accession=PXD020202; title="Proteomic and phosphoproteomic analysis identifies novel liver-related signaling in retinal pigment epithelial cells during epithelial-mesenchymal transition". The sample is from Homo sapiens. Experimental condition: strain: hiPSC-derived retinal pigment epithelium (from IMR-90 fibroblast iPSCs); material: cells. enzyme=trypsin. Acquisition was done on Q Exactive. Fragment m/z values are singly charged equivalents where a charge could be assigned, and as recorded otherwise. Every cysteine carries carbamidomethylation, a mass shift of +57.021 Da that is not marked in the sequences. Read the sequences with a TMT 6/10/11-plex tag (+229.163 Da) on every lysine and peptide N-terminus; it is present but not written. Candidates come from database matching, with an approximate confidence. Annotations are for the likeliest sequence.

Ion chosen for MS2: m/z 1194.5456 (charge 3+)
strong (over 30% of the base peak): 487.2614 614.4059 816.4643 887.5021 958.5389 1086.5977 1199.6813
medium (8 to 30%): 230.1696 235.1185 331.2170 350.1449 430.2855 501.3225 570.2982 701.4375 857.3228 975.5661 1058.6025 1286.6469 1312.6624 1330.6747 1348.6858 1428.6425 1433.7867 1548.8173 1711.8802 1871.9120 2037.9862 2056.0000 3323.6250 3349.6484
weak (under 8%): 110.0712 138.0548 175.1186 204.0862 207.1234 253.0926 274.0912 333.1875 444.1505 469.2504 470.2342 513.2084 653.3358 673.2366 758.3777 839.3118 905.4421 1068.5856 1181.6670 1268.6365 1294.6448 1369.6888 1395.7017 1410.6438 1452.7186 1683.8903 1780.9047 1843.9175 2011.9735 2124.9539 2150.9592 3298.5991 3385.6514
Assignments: 487.26 = y(5); 1086.60 = b(9); 1199.68 = b(10); 887.50 = b(7); 816.46 = b(6); 958.54 = b(8); 614.41 = b(4); 501.32 = b(3); 1548.82 = b(13); 1330.67 = y(14)-98; 350.14 = int PHD; 430.29 = b(2); 1711.88 = b(14); 2056.00 = b(17)-98; 235.12 = int PH; 331.22 = b(1); 1428.64 = y(14); 1871.91 = b(15); 570.30 = y(6)-98; 1433.79 = b(12); 1058.60 = a(9); 701.44 = b(5); 230.17 = whole tag; 207.12 = int PH-28; 673.24 = int PHDYC; 1843.92 = a(15); 253.09 = int HD; 175.12 = y(1); 513.21 = int PHDY; 1181.67 = b(10)-18; 333.19 = y(3); 1683.89 = a(14); 905.44 = y(9)-98; 1410.64 = y(14)-18; 469.25 = y(5)-18; 470.23 = y(5)-17; 1068.59 = b(9)-18; 758.38 = y(8)-98; 110.07 = imm. H
First choice: TVAISDAAQLPHDYCTT[Phospho]PGGTLFSTT[Phospho]PGGTR (confidence 0.80); alternatively TVAISDAAQLPHDYCT[Phospho]TPGGTLFSTT[Phospho]PGGTR (confidence 0.10)
Observed mass: 3580.615 Da